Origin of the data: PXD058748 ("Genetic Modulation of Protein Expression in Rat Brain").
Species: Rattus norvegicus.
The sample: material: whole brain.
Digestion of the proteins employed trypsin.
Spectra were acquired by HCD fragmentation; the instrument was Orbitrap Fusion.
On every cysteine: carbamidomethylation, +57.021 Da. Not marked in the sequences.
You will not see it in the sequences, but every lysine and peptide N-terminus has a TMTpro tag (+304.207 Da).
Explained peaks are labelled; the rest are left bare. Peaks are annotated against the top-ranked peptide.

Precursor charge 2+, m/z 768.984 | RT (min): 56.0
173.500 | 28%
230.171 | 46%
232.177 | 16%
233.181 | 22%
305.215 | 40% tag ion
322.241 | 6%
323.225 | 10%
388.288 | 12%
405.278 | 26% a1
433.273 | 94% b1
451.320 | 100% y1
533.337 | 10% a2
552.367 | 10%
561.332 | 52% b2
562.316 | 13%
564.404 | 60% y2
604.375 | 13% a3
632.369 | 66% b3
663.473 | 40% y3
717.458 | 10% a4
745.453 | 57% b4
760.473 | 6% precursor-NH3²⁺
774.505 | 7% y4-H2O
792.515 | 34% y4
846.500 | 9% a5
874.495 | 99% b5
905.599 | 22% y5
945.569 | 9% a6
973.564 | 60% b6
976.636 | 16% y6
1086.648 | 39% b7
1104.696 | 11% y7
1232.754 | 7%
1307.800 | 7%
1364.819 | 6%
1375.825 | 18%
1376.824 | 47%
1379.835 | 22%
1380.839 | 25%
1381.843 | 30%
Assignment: QQALEVIK
Assignment confidence: confident, 99%
Alternative assignments: none in contention
Mods: only the fixed ones
Chemical formula: C57[13C]14H123N13[15N]4O19
Monoisotopic mass: 1535.9532 Da
Bonds covered: 7 of 7
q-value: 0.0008
Source protein: Ribosome maturation protein SBDS (Sbds, Q5RK30)
Residues: 152-159
Taxon: Rattus norvegicus
Measured neutral mass: 1535.953 Da
Stretches of unproven order: none